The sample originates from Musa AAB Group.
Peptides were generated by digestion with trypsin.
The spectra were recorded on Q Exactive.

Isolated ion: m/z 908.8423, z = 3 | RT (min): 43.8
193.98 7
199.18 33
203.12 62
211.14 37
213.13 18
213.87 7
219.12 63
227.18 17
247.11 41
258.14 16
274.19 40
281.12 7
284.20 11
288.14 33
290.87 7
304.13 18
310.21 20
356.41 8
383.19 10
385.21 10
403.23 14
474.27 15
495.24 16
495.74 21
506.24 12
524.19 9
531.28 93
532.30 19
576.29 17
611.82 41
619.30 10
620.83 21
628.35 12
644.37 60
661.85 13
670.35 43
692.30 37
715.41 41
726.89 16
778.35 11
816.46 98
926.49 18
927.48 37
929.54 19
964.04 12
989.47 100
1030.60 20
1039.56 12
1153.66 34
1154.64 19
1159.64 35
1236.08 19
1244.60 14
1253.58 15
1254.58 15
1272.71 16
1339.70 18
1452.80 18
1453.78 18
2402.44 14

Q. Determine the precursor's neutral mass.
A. Computed: 2723.505 Da. Method: (m/z − 1.00728) × 3.

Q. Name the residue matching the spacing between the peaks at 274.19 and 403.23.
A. For a gap of 129.04, the match is glutamate (E), with residue mass 129.04.

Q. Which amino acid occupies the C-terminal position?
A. It is arginine (R).

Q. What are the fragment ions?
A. [(199.18, "internal LI-CO"), (227.18, "internal LI"), (258.14, "b3"), (274.19, "y2"), (284.20, "internal AVL"), (403.23, "y3"), (474.27, "y4"), (531.28, "y5"), (576.29, "b11-H2O++"), (611.82, "b12-H2O++"), (620.83, "b12++"), (628.35, "y12-NH3++"), (644.37, "y6"), (661.85, "b13-NH3++"), (670.35, "b13++"), (715.41, "y7"), (726.89, "b14++"), (816.46, "y8"), (929.54, "y9"), (1030.60, "y10"), (1159.64, "y11"), (1272.71, "y12"), (1339.70, "b13"), (1452.80, "b14")]

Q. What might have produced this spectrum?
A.
#1 ISGSLHMTIQTAVLIETLTALGAEVR, probability 90%

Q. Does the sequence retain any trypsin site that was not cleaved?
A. It has none.